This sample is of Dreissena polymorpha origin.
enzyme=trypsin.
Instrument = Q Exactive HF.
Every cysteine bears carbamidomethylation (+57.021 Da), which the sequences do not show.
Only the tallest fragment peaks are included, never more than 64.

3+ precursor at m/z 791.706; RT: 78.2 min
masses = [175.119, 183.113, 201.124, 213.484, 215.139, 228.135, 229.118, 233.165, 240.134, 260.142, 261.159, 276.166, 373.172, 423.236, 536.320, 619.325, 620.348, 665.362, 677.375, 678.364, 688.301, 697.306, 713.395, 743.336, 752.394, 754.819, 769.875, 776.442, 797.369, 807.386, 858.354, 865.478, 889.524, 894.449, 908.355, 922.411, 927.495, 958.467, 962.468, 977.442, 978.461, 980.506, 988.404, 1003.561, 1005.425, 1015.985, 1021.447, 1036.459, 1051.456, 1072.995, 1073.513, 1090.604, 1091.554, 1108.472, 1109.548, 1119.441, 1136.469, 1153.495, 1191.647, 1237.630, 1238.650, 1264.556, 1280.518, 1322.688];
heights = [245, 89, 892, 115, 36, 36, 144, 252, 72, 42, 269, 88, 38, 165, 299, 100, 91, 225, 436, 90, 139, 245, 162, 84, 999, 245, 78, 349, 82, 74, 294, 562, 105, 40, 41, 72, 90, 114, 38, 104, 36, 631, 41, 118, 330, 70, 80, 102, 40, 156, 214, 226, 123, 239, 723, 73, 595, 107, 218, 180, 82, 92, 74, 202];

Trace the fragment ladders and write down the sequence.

Precursor neutral mass is 2372.096 Da (m/z 791.706, charge state 3+).

Start at 19.018 (water plus a proton) and follow the y series from the C-terminus:
y1 175.119: +156.101 = R
y2 276.166: +101.047 = T
y3 423.236: +147.070 = F
y4 536.320: +113.084 = L/I
y5 665.362: +129.042 = E
y6 752.394: +87.032 = S
y7 865.478: +113.084 = L/I
y8 980.506: +115.028 = D
y9 1109.548: +129.042 = E
y10 1237.630: +128.082 = K
Subtract the last y ion from the whole peptide (MH+): 1135.47 = an unread stretch

In the b series, reading runs from the N-terminus and begins at a proton (1.007):
b2 229.118: +228.111 = a gap that could be D + L/I, or E + V, or M + P
b 743.336: +514.218 = an unread stretch
b 858.354: +115.018 = D
b 1005.425: +147.071 = F
b 1136.469: +131.044 = M
b 1264.556: +128.087 = K

These steps get as far as <228.111><514.218>DFMKEDLSELFTR, leaving the gaps open. Leu and Ile weigh the same, so both are written L.

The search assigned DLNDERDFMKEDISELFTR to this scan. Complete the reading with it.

DL weighs 228.111, for the gap of 228.111.
NDER weighs 514.214, for the gap of 514.218.
Peptide mass: 2372.095 Da (calculated).

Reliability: near certain, 99%
Ions assigned:
mz,ion
752.394,y6
201.124,a2
1109.548,y9
980.506,y8
1136.469,b9
865.478,y7
1005.425,b8
536.320,y4
858.354,b7
261.159,int. LF
233.165,int. LF-CO
175.119,y1
697.306,b11²⁺
754.819,b12²⁺
1108.472,a9
665.362,y5
1237.630,y10
423.236,y3
1072.995,y17²⁺
229.118,b2
688.301,b11-H2O²⁺
958.467,y15²⁺
619.325,y10²⁺
1264.556,b10
276.166,y2
743.336,b6
807.386,y13-NH3²⁺
1119.441,b9-NH3
1015.985,y16²⁺
260.142,int. MK
988.404,b8-NH3
373.172,int. KED
228.135,int. LN